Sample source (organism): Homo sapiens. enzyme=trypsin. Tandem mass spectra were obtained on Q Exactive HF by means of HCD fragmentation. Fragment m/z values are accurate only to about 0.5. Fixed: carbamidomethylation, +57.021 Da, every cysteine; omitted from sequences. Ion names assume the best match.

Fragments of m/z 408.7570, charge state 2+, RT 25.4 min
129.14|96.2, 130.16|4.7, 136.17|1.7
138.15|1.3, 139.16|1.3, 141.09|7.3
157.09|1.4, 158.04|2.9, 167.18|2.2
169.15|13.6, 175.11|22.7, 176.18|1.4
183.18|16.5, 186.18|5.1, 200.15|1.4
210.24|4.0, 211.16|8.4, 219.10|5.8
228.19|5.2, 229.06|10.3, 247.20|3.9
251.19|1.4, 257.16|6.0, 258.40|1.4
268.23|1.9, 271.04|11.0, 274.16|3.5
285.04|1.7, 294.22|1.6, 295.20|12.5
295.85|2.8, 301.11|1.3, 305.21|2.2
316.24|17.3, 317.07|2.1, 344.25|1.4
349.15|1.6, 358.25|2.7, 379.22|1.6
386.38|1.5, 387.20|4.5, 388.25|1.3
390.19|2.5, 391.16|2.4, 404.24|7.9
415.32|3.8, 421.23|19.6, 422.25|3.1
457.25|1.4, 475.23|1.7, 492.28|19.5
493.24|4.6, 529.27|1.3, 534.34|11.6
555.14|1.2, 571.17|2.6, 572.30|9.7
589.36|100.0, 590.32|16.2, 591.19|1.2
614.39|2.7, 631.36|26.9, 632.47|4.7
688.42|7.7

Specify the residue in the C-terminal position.
Arginine, written R.

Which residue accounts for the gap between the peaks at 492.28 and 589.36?
The distance between the peaks is 97.08, which fits the residue mass of proline (P), 97.05.

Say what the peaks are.
158.04 = y1-NH3; 175.11 = y1; 210.24 = b2-H2O; 211.16 = b2-NH3; 228.19 = b2; 257.16 = y2-NH3; 274.16 = y2; 295.20 = y5 2+; 404.24 = y3-NH3; 421.23 = y3; 422.25 = y3 13C; 492.28 = y4; 493.24 = y4 13C; 572.30 = y5-NH3; 589.36 = y5; 590.32 = y5 13C; 614.39 = a6; 688.42 = y6

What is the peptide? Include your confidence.
KVPAFVR
Probability correct: 99%
Could also be: none

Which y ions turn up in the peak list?
y1, y2, y3, y4, y5 and y6.